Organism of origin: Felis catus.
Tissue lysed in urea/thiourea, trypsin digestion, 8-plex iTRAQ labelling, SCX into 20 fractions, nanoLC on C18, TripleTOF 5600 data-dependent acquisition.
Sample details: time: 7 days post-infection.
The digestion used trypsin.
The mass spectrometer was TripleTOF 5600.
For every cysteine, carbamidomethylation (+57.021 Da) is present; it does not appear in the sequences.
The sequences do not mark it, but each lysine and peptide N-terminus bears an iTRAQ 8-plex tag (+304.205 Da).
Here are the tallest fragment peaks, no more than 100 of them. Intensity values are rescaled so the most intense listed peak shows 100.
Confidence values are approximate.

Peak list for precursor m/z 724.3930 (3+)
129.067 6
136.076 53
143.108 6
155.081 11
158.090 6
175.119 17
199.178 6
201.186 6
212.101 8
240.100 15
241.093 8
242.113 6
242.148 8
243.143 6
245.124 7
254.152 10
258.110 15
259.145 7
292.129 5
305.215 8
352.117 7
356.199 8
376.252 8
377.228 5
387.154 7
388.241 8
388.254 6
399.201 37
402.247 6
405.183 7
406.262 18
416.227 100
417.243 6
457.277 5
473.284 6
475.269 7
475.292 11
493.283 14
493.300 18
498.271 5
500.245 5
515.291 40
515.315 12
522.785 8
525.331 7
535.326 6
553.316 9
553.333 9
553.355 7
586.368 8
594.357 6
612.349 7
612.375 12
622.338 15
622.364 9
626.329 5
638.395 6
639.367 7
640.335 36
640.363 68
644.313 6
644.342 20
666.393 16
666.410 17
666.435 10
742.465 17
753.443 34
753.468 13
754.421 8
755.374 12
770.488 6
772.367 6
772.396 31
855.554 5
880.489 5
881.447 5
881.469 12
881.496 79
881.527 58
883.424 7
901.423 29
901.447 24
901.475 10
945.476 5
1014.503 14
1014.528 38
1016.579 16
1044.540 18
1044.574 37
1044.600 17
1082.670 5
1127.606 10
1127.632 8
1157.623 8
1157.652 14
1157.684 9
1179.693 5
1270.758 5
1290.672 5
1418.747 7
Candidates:
1) TSFIQYLLEQEVPGSR (very high, 99%)
Molecular formula: C91[13C]7H155N24[15N]O30 | Calculated monoisotopic mass: 2170.1577 Da | Mass error: -0.2 ppm | Matched intensity: 57% | Bond coverage: 13 of 15 | Source protein: EH domain containing 2 (EHD2, A0ABI8ACV1) | Species: Felis catus | Precursor neutral mass: 2170.157 Da | Residues the ladder does not order: P13-S15
Peak identities: immonium Y 136.076, internal-PG 155.081, y1-NH3 158.090, y1 175.119, internal-EQ-H2O 240.100, internal-PGS 242.113, y2-NH3 245.124, internal-VPG 254.152, internal-EQ 258.110, internal-QY 292.129, intact tag 305.215, internal-EQE 387.154, y4-NH3 399.201, b1 406.262, y4 416.227, b2 493.300, y5-NH3 498.271, y5 515.291, a3 612.375, b3-H2O 622.338, y6-H2O 626.329, b3 640.363, y6 644.342, b4 753.443, y7-NH3 755.374, y7 772.396, b5 881.496, y8-H2O 883.424, y8 901.447, y9 1014.528, a6 1016.579, b6 1044.574, y10 1127.606, b7 1157.652, b8 1270.758, y11 1290.672, y12 1418.747